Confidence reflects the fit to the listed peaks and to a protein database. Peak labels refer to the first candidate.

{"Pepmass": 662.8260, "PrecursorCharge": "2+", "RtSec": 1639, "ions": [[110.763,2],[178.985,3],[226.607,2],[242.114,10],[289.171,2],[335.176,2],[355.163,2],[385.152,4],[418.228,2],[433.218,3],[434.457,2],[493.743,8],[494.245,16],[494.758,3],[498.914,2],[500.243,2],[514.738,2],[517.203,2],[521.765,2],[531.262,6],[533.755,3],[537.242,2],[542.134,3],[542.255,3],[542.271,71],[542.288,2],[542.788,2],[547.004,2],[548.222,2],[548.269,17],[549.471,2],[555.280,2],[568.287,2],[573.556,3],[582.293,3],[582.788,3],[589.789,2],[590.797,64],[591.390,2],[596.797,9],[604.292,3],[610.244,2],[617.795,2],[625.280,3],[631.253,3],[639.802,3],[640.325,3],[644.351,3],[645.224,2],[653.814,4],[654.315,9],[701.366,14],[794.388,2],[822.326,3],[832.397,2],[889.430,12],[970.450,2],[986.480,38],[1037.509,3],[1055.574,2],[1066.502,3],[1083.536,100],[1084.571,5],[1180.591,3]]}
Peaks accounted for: 531.26 is y(4); 644.35 is y(5) +L; 701.37 is y(6) +G; 832.40 is y(7) +M; 889.43 is y(8) +G; 986.48 is y(9) +P; 493.74 is y(9)^2; 1083.54 is y(10) +P; 542.27 is y(10)^2; 1180.59 is y(11) +P; 590.80 is y(11)^2; 242.11 is b(2) +[+57.0215]-SP; 794.39 is b(8); 1066.50 is y(10)-NH3; 533.76 is y(10)-NH3^2; 653.81 is prec-H2O^2; 654.32 is prec-NH3^2
Plausible peptides:
  [+57.0215]-SPPPGMGLNQNR [75%]
Precursor neutral mass: 1323.637 Da

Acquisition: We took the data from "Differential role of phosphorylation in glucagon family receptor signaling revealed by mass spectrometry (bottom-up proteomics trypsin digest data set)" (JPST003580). The sample originates from Homo sapiens. The proteins underwent trypsin digestion.